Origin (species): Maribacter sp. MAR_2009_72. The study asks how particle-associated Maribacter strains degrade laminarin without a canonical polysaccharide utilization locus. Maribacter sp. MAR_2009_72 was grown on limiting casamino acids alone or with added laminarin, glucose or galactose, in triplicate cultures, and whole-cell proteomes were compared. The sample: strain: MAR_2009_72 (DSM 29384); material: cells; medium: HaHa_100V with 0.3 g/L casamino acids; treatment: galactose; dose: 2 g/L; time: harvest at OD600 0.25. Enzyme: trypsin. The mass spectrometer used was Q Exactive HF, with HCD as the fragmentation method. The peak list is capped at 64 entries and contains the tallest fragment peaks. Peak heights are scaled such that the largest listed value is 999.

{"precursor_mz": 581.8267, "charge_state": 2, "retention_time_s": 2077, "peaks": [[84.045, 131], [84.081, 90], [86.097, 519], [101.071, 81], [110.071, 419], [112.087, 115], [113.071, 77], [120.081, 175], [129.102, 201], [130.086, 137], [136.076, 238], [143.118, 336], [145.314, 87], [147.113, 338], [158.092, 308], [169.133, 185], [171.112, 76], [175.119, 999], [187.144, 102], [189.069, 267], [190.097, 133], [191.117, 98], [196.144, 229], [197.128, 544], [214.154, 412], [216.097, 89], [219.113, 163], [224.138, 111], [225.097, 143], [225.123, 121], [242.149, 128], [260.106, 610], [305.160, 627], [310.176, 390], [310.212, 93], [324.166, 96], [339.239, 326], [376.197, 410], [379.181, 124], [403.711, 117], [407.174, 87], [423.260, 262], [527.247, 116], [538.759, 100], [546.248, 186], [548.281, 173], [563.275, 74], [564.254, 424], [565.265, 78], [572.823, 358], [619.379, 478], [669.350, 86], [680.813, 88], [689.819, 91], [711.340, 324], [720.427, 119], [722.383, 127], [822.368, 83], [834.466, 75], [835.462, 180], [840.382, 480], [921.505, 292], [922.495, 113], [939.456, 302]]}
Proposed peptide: QLSNTPVLYK
Posterior probability: 0.99
Mods: none
Monoisotopic mass: 1161.6394 Da
Precursor mass error: -0.5 ppm
Matched intensity: 34%
Cleavages seen: 7 of 9
Observed mass: 1161.639 Da
Residues the ladder does not order: Q1-L2, P6-V7
Fragment assignments: [(84.05, "Imm-Q-NH3"), (84.08, "Imm-K-NH3"), (86.10, "Imm-L/I"), (101.07, "a1+"), (129.10, "y1-H2O+"), (130.09, "y1-NH3+"), (136.08, "Imm-Y"), (147.11, "y1+"), (214.15, "a2+"), (224.14, "b2-H2O+"), (225.12, "b2-NH3+"), (242.15, "b2+"), (310.18, "y2+"), (310.21, "internal PVL"), (423.26, "y3+"), (527.25, "b5-NH3+"), (572.82, "precursor-H2O++"), (619.38, "y5+"), (720.43, "y6+"), (722.38, "b7-H2O+"), (834.47, "y7+"), (835.46, "b8-H2O+"), (921.51, "y8+")]